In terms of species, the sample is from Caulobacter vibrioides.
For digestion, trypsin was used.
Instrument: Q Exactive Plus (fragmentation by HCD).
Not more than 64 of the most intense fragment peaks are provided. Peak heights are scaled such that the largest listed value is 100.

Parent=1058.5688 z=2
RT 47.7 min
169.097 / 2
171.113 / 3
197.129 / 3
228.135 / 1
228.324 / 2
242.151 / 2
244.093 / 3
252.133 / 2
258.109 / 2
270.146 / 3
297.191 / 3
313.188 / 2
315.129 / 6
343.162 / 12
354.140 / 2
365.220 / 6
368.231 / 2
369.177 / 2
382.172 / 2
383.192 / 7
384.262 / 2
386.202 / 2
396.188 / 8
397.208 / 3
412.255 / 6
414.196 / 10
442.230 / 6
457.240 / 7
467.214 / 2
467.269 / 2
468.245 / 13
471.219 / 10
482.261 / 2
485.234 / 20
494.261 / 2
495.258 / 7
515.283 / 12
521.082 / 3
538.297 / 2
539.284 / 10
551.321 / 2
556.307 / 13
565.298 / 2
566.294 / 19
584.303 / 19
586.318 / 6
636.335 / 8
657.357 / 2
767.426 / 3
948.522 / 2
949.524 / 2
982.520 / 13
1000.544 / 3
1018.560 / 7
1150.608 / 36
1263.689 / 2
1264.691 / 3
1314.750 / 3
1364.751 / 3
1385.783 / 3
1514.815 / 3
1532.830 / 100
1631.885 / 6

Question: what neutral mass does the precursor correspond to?
2115.123 Da, calculated as (m/z − 1.00728) × 2.

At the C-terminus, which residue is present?
Glutamate (E).

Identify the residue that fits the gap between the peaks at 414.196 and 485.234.
Taking the difference yields 71.038, in agreement with alanine (A), residue mass 71.037.

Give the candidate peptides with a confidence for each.
GLGDAAVPATIPAPVEAAPAKAE
Reliability: 99%
Alternatives: none found

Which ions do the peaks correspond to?
y16 = 1532.830; y12 = 1150.608; b6 = 485.234; b7-H2O = 566.294; b7 = 584.303; int(PVEAA) = 468.245; a7 = 556.307; y10 = 982.520; y5 = 515.283; b4 = 343.162; b5 = 414.196; b5-H2O = 396.188; a6 = 457.240; y6 = 586.318; int(PAPV) = 365.220; y17 = 1631.885; int(GDAA) = 315.129; int(PAK) = 297.191; int(PAT) = 270.146; y14 = 1364.751; y16-H2O = 1514.815; int(GDA) = 244.093; int(VP) = 197.129; int(APVE) = 397.208; b2 = 171.113; y13 13C = 1264.691; y13 = 1263.689; int(PAPVEA) = 565.298; a5 = 386.202; int(EAAP) = 369.177; int(AAV) = 242.151; int(DAA) = 258.109; int(PAT-H2O) = 252.133; int(PAPVE) = 494.261; b21(2+) = 949.524; y7 = 657.357; int(PA) = 169.097; b11-H2O = 948.522; int(PATIPA) = 551.321; int(APAK) = 368.231; b3 = 228.135

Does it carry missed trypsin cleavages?
After K21; 1 in total.

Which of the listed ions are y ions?
y5, y6, y7, y10, y12, y13, y14, y16 and y17.